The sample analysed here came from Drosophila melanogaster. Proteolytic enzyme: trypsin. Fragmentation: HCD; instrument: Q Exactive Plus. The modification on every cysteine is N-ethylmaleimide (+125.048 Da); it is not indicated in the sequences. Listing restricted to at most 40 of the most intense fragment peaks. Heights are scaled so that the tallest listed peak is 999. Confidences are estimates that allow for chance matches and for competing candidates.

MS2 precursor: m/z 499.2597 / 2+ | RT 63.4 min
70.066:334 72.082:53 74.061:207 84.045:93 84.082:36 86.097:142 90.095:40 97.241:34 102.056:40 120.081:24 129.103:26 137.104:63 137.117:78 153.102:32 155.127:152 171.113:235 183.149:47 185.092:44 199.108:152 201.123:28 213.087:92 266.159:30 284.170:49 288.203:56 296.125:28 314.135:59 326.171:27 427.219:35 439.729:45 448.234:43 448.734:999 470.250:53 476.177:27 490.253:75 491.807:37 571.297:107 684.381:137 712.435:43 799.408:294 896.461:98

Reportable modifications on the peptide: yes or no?
Yes, the peptide carries a heavy SILAC label on K8.

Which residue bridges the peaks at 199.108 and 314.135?
The distance between the peaks is 115.027, which fits the residue mass of aspartate (D), 115.027.

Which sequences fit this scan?
TPDLTWEK[Label:13C(6)15N(2)] (0.99)

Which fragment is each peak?
imm. P	70.07
a1	74.06
imm. E-H2O	84.05
imm. L/I	86.10
imm. E	102.06
y1-H2O	137.12
y1	155.13
a2	171.11
internal PD-CO	185.09
b2	199.11
internal PD	213.09
y2-H2O	266.16
y2	284.17
b3-H2O	296.13
b3	314.14
internal PDL	326.17
b4	427.22
y7-H2O++	439.73
y7++	448.73
y3	470.25
p-H2O++	490.25
y4	571.30
y5	684.38
y6	799.41
y7	896.46